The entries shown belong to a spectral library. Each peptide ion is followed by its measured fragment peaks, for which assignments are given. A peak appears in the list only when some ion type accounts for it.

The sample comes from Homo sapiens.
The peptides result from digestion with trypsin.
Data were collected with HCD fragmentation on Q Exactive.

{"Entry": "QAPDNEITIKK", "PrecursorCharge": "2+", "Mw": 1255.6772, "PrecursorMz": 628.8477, "mz_values": [129.10, 130.09, 141.10, 147.11, 169.10, 172.11, 182.09, 183.08, 185.09, 200.10, 213.09, 242.19, 257.20, 275.21, 327.13, 388.29, 394.17, 456.17, 489.34, 520.29, 520.79, 529.30, 564.82, 569.26, 602.43, 619.84, 638.24, 670.31, 731.47, 845.51, 851.39, 960.54, 964.48, 1057.59], "intensity_values": [63, 13, 7, 28, 18, 58, 36, 11, 9, 38, 24, 5, 6, 26, 12, 5, 4, 18, 21, 8, 15, 100, 8, 12, 15, 63, 13, 6, 9, 17, 6, 16, 6, 86], "label": ["y1-18", "y1-17", "internal AP-28", "y1", "internal AP", "a2", "b2-18", "b2-17", "internal PD-28", "b2", "internal PD", "internal IK", "y2-18", "y2", "internal PDN", "y3", "b4-18", "internal PDNE", "y4", "y9-18^2+", "y9-17^2+", "y9^2+", "y10^2+", "internal PDNEI", "y5", "precursor-18^2+", "b6-17", "internal PDNEIT", "y6", "y7", "b8-18", "y8", "b9-18", "y9"]}
Estimated confidence: confident